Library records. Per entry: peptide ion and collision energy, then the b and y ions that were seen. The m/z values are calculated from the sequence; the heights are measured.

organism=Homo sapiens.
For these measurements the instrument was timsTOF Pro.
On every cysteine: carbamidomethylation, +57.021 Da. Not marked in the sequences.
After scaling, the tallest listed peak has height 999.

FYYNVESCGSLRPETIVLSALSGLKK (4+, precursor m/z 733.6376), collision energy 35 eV
275.21	260 [y2]
311.14	520 [b2]
323.22	381 [y6^2]
388.29	390 [y3]
402.25	303 [y8^2]
445.31	327 [y4]
458.79	545 [y9^2]
474.20	285 [b3]
532.35	757 [y5]
564.87	200 [y11^2]
588.25	239 [b4]
645.43	715 [y6]
687.31	518 [b5]
716.47	905 [y7]
728.44	266 [y14^2]
738.83	445 [b12^2]
787.36	233 [b13^2]
803.50	999 [y8]
806.49	227 [y15^2]
863.04	366 [y16^2]
902.40	118 [b15^2]
903.39	58 [b7]
906.55	348 [y17^2]
916.58	608 [y9]
935.06	170 [y18^2]
958.95	409 [b16^2]
1008.48	333 [b17^2]
1015.08	270 [y19^2]
1015.65	164 [y10]
1058.59	430 [y20^2]
1108.54	154 [b19^2]
1123.11	445 [y21^2]
1172.65	142 [y22^2]
1200.60	33 [b21^2]
1455.88	112 [y14]

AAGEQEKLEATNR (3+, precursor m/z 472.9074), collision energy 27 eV
390.21	552 [y3]
416.24	832 [y7^2]
461.25	999 [y4]
544.79	478 [y9^2]
590.29	552 [y5]
609.31	856 [y10^2]
637.82	732 [y11^2]
673.34	627 [y12^2]
703.37	496 [y6]
831.47	372 [y7]
960.51	310 [y8]
1088.57	620 [y9]

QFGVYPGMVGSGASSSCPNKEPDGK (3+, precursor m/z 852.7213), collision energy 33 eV
333.16	287 [b3]
416.21	574 [y4]
432.22	999 [b4]
545.26	471 [y5]
595.29	723 [b5]
838.88	103 [y17^2]
880.40	505 [b8]
884.45	574 [y8]
981.44	792 [y20^2]
1062.97	402 [y21^2]

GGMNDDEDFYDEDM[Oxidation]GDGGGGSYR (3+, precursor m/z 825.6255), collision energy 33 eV
475.16	492 [b5]
482.24	363 [y4]
539.26	166 [y5]
653.30	605 [y7]
666.24	999 [y13^2]
719.23	734 [b7]
747.78	681 [y14^2]
825.35	818 [y9]